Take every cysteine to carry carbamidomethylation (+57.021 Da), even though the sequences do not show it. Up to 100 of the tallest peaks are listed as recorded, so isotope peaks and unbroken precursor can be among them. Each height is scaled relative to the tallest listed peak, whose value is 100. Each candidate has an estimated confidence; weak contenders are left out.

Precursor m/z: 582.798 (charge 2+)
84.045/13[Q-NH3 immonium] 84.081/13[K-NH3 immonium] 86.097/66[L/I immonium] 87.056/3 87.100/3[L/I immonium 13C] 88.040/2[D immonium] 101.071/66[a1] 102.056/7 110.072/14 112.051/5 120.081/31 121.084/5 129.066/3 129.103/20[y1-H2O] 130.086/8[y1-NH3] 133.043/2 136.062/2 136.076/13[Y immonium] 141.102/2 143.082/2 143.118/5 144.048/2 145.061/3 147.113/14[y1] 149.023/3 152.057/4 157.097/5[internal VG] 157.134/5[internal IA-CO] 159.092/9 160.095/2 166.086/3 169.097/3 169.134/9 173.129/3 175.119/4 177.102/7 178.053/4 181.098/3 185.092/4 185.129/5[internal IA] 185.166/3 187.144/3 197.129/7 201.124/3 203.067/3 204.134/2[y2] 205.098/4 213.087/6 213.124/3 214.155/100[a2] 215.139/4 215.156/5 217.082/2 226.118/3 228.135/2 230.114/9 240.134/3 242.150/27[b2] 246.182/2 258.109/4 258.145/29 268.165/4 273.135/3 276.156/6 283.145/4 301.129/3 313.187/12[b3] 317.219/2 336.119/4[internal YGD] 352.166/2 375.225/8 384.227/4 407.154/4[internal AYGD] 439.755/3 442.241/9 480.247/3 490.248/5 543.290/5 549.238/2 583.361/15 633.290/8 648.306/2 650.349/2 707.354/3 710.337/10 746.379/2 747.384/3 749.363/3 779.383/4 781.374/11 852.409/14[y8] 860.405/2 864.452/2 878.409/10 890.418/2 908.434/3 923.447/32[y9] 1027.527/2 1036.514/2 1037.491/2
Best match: QIAYGDVDVGK
Match confidence: long shot, 35%
Competing matches: QIYAGDVDVGK (long shot, 35%); something else (long shot, 30%)

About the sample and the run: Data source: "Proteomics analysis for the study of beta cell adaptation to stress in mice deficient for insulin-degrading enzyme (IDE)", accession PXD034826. Taxon: Mus musculus. The sample: strain: NOD; material: pancreatic islets. The protease here was trypsin. These spectra were measured on timsTOF. Processing: isotope clusters collapsed and converted to charge 1; other peaks left as measured.